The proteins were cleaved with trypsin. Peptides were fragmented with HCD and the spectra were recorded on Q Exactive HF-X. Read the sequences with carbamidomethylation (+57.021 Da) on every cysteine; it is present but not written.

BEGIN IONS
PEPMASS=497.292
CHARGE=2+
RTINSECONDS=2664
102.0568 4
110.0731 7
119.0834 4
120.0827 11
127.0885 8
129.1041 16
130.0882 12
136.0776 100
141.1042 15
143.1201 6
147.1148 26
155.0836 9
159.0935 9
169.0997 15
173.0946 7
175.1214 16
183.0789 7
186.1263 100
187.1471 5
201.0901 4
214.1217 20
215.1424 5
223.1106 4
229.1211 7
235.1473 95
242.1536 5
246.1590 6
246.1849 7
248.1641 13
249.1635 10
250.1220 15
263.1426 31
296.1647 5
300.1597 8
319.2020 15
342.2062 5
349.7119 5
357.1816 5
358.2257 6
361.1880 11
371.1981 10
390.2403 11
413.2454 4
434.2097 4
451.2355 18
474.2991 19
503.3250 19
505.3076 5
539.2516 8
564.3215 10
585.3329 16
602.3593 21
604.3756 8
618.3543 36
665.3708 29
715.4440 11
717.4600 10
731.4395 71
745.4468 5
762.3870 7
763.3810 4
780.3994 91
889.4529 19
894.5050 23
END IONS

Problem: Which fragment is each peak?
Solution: 129.10 y1-H2O | 130.09 y1-NH3 | 136.08 Imm-Y | 147.11 y1 | 155.08 int(AT-H2O) | 173.09 int(AT) | 229.12 int(ID) | 235.15 a2 | 248.16 y2 | 263.14 b2 | 300.16 int(DLA) | 319.20 y3 | 342.21 int(IDL) | 371.20 int(DLAA) | 390.24 y4 | 413.25 int(IDLA) | 503.33 y5 | 618.35 y6 | 731.44 y7 | 894.51 y8

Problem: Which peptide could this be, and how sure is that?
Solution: VYIDLAATK (0.99)
Likely interfering peptide: NVDTIFER (2+), giving 175.12 y1 | 214.12 b2 | 451.24 y3 | 564.32 y4 | 665.37 y5 | 780.40 y6